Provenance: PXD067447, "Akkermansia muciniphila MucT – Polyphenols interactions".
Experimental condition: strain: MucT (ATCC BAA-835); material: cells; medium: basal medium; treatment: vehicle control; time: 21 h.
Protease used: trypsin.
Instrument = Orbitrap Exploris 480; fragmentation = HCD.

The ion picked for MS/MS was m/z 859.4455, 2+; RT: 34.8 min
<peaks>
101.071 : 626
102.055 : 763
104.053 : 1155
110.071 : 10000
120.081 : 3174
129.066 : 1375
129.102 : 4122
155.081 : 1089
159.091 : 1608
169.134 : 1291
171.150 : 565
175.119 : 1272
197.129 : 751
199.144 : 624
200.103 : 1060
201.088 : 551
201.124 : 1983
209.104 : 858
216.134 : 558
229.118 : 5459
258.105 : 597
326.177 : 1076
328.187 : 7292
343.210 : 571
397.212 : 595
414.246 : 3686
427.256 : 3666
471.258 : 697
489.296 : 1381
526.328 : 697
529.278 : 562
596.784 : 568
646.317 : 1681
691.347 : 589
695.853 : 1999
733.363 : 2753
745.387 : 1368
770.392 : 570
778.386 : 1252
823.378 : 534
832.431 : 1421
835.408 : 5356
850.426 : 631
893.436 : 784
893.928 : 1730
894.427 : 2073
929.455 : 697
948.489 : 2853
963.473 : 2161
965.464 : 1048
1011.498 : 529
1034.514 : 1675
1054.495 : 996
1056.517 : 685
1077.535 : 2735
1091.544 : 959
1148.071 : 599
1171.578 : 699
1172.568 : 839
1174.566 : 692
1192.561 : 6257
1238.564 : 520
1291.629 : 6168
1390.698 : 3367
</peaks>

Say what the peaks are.
imm(E) 102.06; imm(W) 159.09; int. VV-CO 171.15; y1 175.12; int. VV 199.14; a2 201.12; b2 229.12; b3 328.19; b4 427.26; y3 489.30; b5 526.33; y10(2+) 596.78; y11(2+) 646.32; y5 691.35; y12(2+) 695.85; y13(2+) 745.39; b7 770.39; y6 778.39; y7 835.41; y8 948.49; y9 1077.54; y10 1192.56; y11 1291.63; y12 1390.70

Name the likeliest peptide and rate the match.
DLVVVDELGSSDKWR
Posterior probability: 99%

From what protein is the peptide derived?
ADP-L-glycero-D-manno-heptose-6-epimerase (hldD, B2UQ57), residues 26 to 40.

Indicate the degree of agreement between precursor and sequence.
Computed m/z 859.4414, giving +4.8 ppm error.

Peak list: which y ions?
y1, y3, y5, y6, y7, y8, y9, y10, y11, y12 and y13.